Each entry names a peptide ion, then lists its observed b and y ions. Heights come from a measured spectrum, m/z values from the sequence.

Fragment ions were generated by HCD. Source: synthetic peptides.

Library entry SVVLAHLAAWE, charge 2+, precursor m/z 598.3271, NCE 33
[
148.060, 97 (y_1);
187.108, 97 (b_2);
286.176, 34 (b_3);
304.182, 4 (b_6^2+);
334.140, 52 (y_2);
399.260, 7 (b_4);
405.177, 4 (y_3);
431.761, 4 (b_9^2+);
470.297, 9 (b_5);
607.356, 33 (b_6);
720.440, 37 (b_7);
726.357, 9 (y_6);
791.477, 57 (b_8);
797.394, 10 (y_7);
862.515, 100 (b_9);
910.478, 14 (y_8);
1009.547, 21 (y_9);
1048.594, 6 (b_10)
]

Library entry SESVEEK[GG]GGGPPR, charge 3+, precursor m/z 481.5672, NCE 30
[
175.119, 8 (y_1);
185.116, 3 (y_3^2+);
213.627, 2 (y_4^2+);
217.082, 50 (b_2);
272.172, 7 (y_2);
304.114, 8 (b_3);
369.224, 22 (y_3);
391.717, 19 (y_7^2+);
426.246, 15 (y_4);
456.238, 8 (y_8^2+);
483.267, 27 (y_5);
520.760, 16 (y_9^2+);
540.289, 100 (y_6);
570.294, 10 (y_10^2+);
613.810, 27 (y_11^2+);
782.427, 18 (y_7);
911.469, 17 (y_8);
1040.512, 22 (y_9)
]

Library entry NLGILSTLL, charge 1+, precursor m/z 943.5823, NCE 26
[
228.134, 30 (b_2);
245.186, 5 (y_2);
285.156, 70 (b_3);
346.234, 4 (y_3);
398.240, 100 (b_4);
433.266, 5 (y_4);
511.324, 50 (b_5);
546.350, 17 (y_5);
598.356, 15 (b_6);
659.434, 3 (y_6);
699.404, 25 (b_7);
716.455, 5 (y_7);
812.488, 30 (b_8)
]

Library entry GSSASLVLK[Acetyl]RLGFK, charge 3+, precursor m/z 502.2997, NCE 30
[
145.061, 13 (b_2);
147.113, 5 (y_1);
294.181, 3 (y_2);
351.203, 4 (y_3);
395.750, 3 (y_6^2+);
452.292, 13 (y_7^2+);
464.287, 2 (y_4);
501.827, 33 (y_8^2+);
558.369, 24 (y_9^2+);
601.885, 86 (y_10^2+);
606.359, 3 (b_12^2+);
620.388, 5 (y_5);
637.403, 50 (y_11^2+);
680.919, 100 (y_12^2+);
790.493, 8 (y_6);
903.577, 15 (y_7);
1002.646, 8 (y_8)
]

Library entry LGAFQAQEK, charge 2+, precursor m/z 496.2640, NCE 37
[
147.113, 14 (y_1);
171.113, 100 (b_2);
242.150, 28 (b_3);
276.155, 9 (y_2);
375.693, 4 (y_6^2+);
389.218, 1 (b_4);
404.214, 22 (y_3);
475.251, 75 (y_4);
603.310, 33 (y_5);
750.378, 38 (y_6);
821.415, 19 (y_7);
878.437, 60 (y_8)
]

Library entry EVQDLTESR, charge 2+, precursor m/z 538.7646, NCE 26
[
175.119, 2 (y_1);
229.118, 24 (b_2);
262.151, 30 (y_2);
303.166, 2 (y_5^2+);
357.177, 6 (b_3);
391.194, 34 (y_3);
424.709, 17 (y_7^2+);
472.204, 5 (b_4);
474.243, 7 (y_8^2+);
492.241, 99 (y_4);
585.288, 2 (b_5);
605.325, 39 (y_5);
720.352, 100 (y_6);
848.411, 79 (y_7)
]

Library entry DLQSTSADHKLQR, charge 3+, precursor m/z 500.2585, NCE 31
[
175.119, 12 (y_1);
229.118, 23 (b_2);
303.178, 6 (y_2);
341.211, 35 (y_5^2+);
357.177, 9 (b_3);
398.725, 7 (y_6^2+);
416.262, 15 (y_3);
434.243, 9 (y_7^2+);
477.759, 33 (y_8^2+);
528.283, 32 (y_9^2+);
544.357, 14 (y_4);
571.799, 100 (y_10^2+);
635.829, 30 (y_11^2+);
681.415, 21 (y_5);
796.442, 11 (y_6);
867.480, 6 (y_7);
954.512, 12 (y_8);
1055.559, 5 (y_9)
]

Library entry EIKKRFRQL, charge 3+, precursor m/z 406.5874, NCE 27
[
132.102, 3 (y_1);
243.134, 1 (b_2);
360.219, 12 (y_5^2+);
416.262, 3 (y_3);
424.267, 44 (y_6^2+);
479.801, 19 (b_7^2+);
488.314, 100 (y_7^2+);
543.830, 29 (b_8^2+);
544.856, 19 (y_8^2+);
563.330, 4 (y_4)
]

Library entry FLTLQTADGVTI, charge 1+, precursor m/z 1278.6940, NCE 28
[
233.150, 9 (y_2);
261.160, 36 (b_2);
362.207, 100 (b_3);
475.292, 27 (b_4);
603.350, 80 (b_5);
676.351, 30 (y_7);
704.398, 68 (b_6);
775.435, 34 (b_7);
804.410, 30 (y_8);
890.462, 55 (b_8);
917.494, 9 (y_9);
947.483, 71 (b_9);
1018.542, 36 (y_10);
1046.552, 57 (b_10);
1147.599, 17 (b_11)
]

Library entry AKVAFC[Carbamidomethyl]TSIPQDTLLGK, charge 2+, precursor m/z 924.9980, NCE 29
[
147.113, 4 (y_1);
200.139, 18 (b_2);
204.134, 17 (y_2);
299.208, 17 (b_3);
317.218, 14 (y_3);
370.245, 12 (b_4);
430.302, 6 (y_4);
517.313, 11 (b_5);
531.350, 10 (y_5);
646.377, 6 (y_6);
677.344, 6 (b_6);
710.350, 5 (b_13^2+);
774.436, 2 (y_7);
778.392, 5 (b_7);
865.424, 4 (b_8);
871.488, 100 (y_8);
889.479, 4 (y_16^2+);
978.508, 33 (b_9);
984.572, 9 (y_9);
1071.604, 13 (y_10);
1172.652, 17 (y_11);
1203.619, 2 (b_11);
1318.646, 2 (b_12);
1332.683, 21 (y_12);
1419.694, 3 (b_13);
1479.751, 18 (y_13);
1532.778, 4 (b_14);
1550.788, 17 (y_14);
1645.862, 4 (b_15);
1649.857, 4 (y_15)
]